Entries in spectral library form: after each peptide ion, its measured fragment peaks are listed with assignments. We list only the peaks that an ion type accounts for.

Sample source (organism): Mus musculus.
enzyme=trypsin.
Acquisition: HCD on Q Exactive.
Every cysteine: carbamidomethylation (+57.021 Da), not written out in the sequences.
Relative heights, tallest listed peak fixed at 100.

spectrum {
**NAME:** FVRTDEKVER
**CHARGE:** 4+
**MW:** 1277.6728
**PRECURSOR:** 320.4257
peak_mz  Relative intensity (%)  label
101.108  2  immonium K
102.056  4  immonium E
120.081  100  immonium F
175.119  11  y1
202.119  2  y3²⁺
219.150  5  a2
257.161  17  y4-H2O²⁺
257.654  3  y4-NH3²⁺
266.167  5  y4²⁺
286.152  2  y2-H2O
304.162  17  y2
330.688  10  y5²⁺
344.853  4  y8³⁺
373.183  10  internal RTD
377.876  19  y9³⁺
403.231  30  y3
472.250  31  internal VRTD
486.257  20  internal EKVE
531.326  3  y4
}
Certainty: confident

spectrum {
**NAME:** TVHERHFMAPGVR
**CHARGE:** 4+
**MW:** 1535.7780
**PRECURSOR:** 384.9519
peak_mz  Relative intensity (%)  label
110.072  30  immonium H
120.081  73  immonium F
129.103  28  internal GV-CO
155.082  6  internal PG
157.097  6  internal GV
158.093  7  y1-NH3
173.129  27  a2
175.119  34  y1
201.124  5  b2
214.635  50  y4²⁺
254.151  4  internal PGV
274.189  8  y2
314.182  5  y3-NH3
331.209  66  y3
338.184  5  b3
371.690  7  b6-H2O²⁺
380.697  43  b6²⁺
411.235  9  y4-NH3
428.263  100  y4
445.225  4  b7-H2O²⁺
446.229  11  y11³⁺
454.231  76  b7²⁺
499.297  12  y5
510.745  4  b8-H2O²⁺
519.752  27  b8²⁺
555.265  17  b9²⁺
600.306  5  y10²⁺
623.329  7  b5
760.386  26  b6
}
Certainty: confident

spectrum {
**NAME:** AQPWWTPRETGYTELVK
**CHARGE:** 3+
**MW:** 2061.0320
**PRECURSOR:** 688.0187
peak_mz  Relative intensity (%)  label
147.113  11  y1
159.092  8  immonium W
183.077  23  b2-NH3
200.103  26  b2
246.182  9  y2
256.145  20  internal PW-CO
284.140  26  internal PW
359.267  5  y3
470.222  5  internal PWW
571.268  3  internal PWWT
621.654  38  y15³⁺
646.848  6  y11²⁺
697.372  14  y12²⁺
781.412  4  y13-H2O²⁺
790.411  55  y13²⁺
883.453  27  y14²⁺
931.978  100  y15²⁺
987.492  2  y16-NH3²⁺
1292.682  3  y11
}
Certainty: confident